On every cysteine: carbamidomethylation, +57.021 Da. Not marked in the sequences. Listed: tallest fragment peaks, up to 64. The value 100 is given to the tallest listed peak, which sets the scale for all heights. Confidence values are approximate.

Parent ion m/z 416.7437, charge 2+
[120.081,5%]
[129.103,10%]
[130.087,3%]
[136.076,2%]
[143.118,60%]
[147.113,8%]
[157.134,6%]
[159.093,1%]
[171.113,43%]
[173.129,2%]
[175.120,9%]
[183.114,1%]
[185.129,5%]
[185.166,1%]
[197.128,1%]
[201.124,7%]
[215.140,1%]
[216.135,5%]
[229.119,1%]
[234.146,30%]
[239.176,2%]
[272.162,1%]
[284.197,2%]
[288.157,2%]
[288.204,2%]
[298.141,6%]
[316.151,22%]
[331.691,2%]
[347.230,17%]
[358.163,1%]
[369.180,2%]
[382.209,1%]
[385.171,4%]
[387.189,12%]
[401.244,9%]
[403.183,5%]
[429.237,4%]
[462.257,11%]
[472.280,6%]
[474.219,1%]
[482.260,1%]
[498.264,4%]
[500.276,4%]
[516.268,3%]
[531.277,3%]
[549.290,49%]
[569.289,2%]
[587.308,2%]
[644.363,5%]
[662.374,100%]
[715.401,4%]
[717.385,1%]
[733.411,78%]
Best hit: VALSN(deam)ISK 99%
Modifications: deamidation on N5
Molecular formula: C36H65N9O13
Precursor mass error: +3.2 ppm
Source protein: Protein cordon-bleu (COBL, O75128)
Residues: 613-620
Taxon: Homo sapiens
Order taken from the database: none
Identified fragments: 129.103 y1-H2O | 130.087 y1-NH3 | 143.118 a2 | 147.113 y1 | 157.134 AL-CO internal | 171.113 b2 | 173.129 LS-CO internal | 183.114 LS-H2O internal | 185.129 AL internal | 201.124 LS internal | 216.135 y2-H2O | 229.119 N(deam)I internal | 234.146 y2 | 272.162 ALS internal | 284.197 b3 | 298.141 LSN(deam)-H2O internal | 316.151 LSN(deam) internal | 331.691 y6^2+ | 347.230 y3 | 387.189 ALSN(deam) internal | 403.183 SN(deam)IS internal | 429.237 LSN(deam)I internal | 462.257 y4 | 531.277 y5-H2O | 549.290 y5 | 644.363 y6-H2O | 662.374 y6 | 715.401 y7-H2O | 733.411 y7

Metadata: Organism of origin: Homo sapiens. Peptides were generated by digestion with trypsin. Ion dissociation was performed by HCD.